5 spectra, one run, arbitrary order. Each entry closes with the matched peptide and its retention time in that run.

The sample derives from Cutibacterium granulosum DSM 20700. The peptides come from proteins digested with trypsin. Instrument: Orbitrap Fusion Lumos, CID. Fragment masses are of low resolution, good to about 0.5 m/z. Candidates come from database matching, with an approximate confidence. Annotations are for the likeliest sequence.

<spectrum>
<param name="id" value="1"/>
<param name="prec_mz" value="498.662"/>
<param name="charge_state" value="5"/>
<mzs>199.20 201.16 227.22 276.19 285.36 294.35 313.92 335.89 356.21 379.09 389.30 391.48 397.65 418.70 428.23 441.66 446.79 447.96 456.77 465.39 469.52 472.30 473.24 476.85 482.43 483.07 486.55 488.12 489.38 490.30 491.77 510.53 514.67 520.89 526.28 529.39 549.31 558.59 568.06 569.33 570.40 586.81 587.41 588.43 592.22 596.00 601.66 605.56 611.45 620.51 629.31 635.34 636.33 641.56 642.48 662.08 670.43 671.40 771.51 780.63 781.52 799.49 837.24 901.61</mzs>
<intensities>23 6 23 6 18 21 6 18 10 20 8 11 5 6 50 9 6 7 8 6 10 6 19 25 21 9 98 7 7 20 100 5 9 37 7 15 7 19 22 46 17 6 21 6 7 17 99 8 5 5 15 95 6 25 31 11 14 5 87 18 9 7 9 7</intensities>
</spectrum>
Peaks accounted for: [(601.66, "b14³⁺"), (635.34, "b15³⁺"), (771.51, "b12-H2O²⁺"), (428.23, "b10³⁺"), (520.89, "b12³⁺"), (641.56, "b10²⁺"), (568.06, "b9²⁺"), (294.35, "y5²⁺"), (587.41, "y5"), (482.43, "b11³⁺"), (490.30, "y4"), (558.59, "b13³⁺"), (473.24, "y4-NH3"), (780.63, "b12²⁺"), (670.43, "y6-H2O"), (441.66, "b7²⁺"), (837.24, "b13²⁺"), (389.30, "y3"), (799.49, "y7-H2O"), (901.61, "b14²⁺"), (472.30, "y4-H2O"), (276.19, "y2"), (588.43, "y5 13C"), (611.45, "b5"), (510.53, "b8²⁺")]
Leading candidate: IREVLDRHDFYDIETPTLTR (0.99)
Retention time: 48.8 min

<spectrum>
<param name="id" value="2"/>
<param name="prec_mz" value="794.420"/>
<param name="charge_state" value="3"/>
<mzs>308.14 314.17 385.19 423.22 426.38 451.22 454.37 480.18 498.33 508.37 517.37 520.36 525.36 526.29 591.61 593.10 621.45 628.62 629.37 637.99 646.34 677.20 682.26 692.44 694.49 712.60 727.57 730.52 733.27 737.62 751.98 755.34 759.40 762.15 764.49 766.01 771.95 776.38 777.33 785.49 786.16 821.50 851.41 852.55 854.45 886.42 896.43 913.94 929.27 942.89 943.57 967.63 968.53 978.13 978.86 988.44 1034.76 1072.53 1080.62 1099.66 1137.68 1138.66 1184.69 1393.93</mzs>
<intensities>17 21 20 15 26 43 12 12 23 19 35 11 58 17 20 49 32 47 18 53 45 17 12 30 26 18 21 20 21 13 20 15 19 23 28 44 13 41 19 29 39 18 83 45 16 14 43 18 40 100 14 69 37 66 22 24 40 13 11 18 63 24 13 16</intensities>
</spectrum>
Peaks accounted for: [(942.89, "y18²⁺"), (851.41, "y7"), (978.13, "y19²⁺"), (525.36, "y4"), (593.10, "y10²⁺"), (628.62, "y11²⁺"), (852.55, "y7 13C"), (766.01, "b16²⁺"), (1034.76, "y20²⁺"), (929.27, "b19²⁺"), (692.44, "y12²⁺"), (764.49, "y14²⁺"), (426.38, "y7²⁺"), (988.44, "y8"), (498.33, "b5"), (733.27, "y21³⁺"), (314.17, "b3"), (913.94, "y17²⁺"), (526.29, "y4 13C"), (1393.93, "b15"), (854.45, "b9"), (1184.69, "y10")]
Leading candidate: AIELAGGELGSKAPVHPNDHVNR (0.99)
Retention time: 29.3 min

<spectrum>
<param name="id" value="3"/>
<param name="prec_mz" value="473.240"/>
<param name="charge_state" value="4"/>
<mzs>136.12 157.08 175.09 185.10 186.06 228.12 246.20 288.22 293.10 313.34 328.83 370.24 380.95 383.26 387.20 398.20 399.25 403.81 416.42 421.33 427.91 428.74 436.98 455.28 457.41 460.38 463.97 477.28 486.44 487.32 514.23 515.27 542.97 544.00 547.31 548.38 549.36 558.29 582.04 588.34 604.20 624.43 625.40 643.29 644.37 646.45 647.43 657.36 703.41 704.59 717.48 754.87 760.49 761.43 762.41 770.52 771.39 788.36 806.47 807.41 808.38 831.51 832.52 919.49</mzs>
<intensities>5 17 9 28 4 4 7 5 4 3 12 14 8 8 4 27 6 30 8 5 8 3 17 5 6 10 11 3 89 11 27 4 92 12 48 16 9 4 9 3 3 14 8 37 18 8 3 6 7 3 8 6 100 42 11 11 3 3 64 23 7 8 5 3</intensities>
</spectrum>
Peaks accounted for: [(542.97, "b9²⁺"), (486.44, "b8²⁺"), (806.47, "y6"), (643.29, "y5"), (403.81, "y6²⁺"), (514.23, "y4"), (807.41, "y6 13C"), (644.37, "y5 13C"), (436.98, "b7²⁺"), (157.08, "b2²⁺"), (624.43, "b10²⁺"), (328.83, "b5²⁺"), (460.38, "y7²⁺"), (582.04, "b14³⁺"), (427.91, "b7-H2O²⁺"), (383.26, "y3"), (246.20, "y2"), (136.12, "Y immonium"), (515.27, "y4 13C"), (228.12, "y2-H2O"), (919.49, "y7"), (788.36, "y6-H2O")]
Leading candidate: RRPMDESVIYEMHVK (0.99)
Retention time: 30.9 min

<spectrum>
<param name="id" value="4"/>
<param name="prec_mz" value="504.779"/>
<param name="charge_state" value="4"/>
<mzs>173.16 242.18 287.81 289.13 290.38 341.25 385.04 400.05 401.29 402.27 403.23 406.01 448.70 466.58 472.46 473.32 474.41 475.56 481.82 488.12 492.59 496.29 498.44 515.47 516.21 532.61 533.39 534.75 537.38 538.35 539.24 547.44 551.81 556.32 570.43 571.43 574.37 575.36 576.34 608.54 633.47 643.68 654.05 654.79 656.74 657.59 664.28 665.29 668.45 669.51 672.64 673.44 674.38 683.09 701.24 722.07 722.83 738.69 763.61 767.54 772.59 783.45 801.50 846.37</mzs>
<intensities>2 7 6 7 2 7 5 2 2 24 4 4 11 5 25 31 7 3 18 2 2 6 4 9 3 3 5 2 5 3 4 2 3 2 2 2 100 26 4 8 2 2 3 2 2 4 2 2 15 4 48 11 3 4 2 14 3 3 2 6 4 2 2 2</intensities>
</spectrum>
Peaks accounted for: [(574.37, "y5"), (672.64, "b11²⁺"), (473.32, "y4"), (575.36, "y5 13C"), (402.27, "y3"), (481.82, "b12³⁺"), (722.07, "b12²⁺"), (448.70, "b11³⁺"), (673.44, "y6"), (515.47, "b13³⁺"), (242.18, "b2"), (474.41, "y4 13C"), (289.13, "y2"), (403.23, "y3 13C"), (674.38, "y6 13C"), (556.32, "y5-H2O"), (783.45, "y7-H2O"), (801.50, "y7")]
Leading candidate: IKENLDKNLM(ox)QVTALNR (0.99)
Retention time: 34.5 min

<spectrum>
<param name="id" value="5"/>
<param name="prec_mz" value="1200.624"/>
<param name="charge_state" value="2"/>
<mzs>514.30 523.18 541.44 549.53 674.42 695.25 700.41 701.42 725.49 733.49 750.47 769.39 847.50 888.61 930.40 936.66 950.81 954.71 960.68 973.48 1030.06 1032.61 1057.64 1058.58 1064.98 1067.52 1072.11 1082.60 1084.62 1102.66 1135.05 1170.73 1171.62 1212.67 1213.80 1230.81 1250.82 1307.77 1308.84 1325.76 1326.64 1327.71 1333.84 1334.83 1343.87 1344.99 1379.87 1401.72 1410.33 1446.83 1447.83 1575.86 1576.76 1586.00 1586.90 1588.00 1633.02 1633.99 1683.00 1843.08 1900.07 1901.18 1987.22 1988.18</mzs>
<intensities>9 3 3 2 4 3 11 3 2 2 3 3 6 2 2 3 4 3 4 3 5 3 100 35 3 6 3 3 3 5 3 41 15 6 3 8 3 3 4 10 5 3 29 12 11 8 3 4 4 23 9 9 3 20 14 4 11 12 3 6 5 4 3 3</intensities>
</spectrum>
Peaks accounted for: [(1057.64, "y9"), (1170.73, "y10"), (1058.58, "y9 13C"), (1333.84, "y11"), (1446.83, "y12"), (1171.62, "y10 13C"), (1633.99, "y14 13C"), (1334.83, "y11 13C"), (700.41, "y6"), (1343.87, "b13"), (1633.02, "y14"), (1325.76, "b13-H2O"), (1575.86, "y13"), (514.30, "y4"), (1447.83, "y12 13C"), (1230.81, "b12"), (1344.99, "b13 13C"), (847.50, "y7"), (1212.67, "b12-H2O"), (1843.08, "y16"), (1900.07, "y17"), (1326.64, "b13-H2O 13C"), (1901.18, "y17 13C"), (960.68, "y8"), (950.81, "y17²⁺"), (936.66, "b10-H2O"), (1988.18, "y18 13C"), (541.44, "b6-NH3"), (1987.22, "y18"), (954.71, "b10"), (1683.00, "b16-H2O"), (750.47, "b8-H2O"), (1576.76, "y13 13C"), (701.42, "y6 13C")]
Leading candidate: LQTASGPLGELYLPLFGEHMAR (0.99)
Retention time: 71.8 min